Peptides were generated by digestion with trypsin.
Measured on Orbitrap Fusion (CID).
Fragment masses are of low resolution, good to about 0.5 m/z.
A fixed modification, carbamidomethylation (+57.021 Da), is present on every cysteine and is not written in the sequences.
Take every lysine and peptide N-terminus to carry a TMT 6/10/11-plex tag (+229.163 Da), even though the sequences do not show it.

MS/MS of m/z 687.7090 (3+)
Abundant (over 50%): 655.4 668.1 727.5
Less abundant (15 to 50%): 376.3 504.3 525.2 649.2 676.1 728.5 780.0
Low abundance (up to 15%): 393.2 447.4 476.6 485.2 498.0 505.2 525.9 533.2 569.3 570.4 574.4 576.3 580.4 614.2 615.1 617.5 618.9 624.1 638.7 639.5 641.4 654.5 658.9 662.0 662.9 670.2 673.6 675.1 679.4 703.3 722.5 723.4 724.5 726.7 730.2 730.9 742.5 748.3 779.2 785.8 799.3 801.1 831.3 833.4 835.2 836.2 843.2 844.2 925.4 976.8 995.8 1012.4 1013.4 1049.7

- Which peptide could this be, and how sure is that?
    GAAGGALPTSPS(ph)PALGAK: probable
  GAAGGALPTS(ph)PSPALGAK: unlikely

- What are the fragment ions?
  - 376.3: y1
- 504.3: y3
- 617.5: y4
- 668.1: y11(2+)
- 724.5: y12(2+)
- 727.5: b7
- 925.4: b9
- 1012.4: b10
- 618.9: y11-98(2+)
- 658.9: y11-18(2+)
- 730.9: b15-98(2+)
- 525.2: b5-18 or y8(2+)
- 655.4: parent-98(3+)
- 505.2: y3+i
- 728.5: b7+i

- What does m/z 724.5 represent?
  m/z 724.5: y12(2+), the last 12 residues (LPTSPSPALGAK), charge 2+.

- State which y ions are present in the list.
  y1, y3, y4, y11 and y12.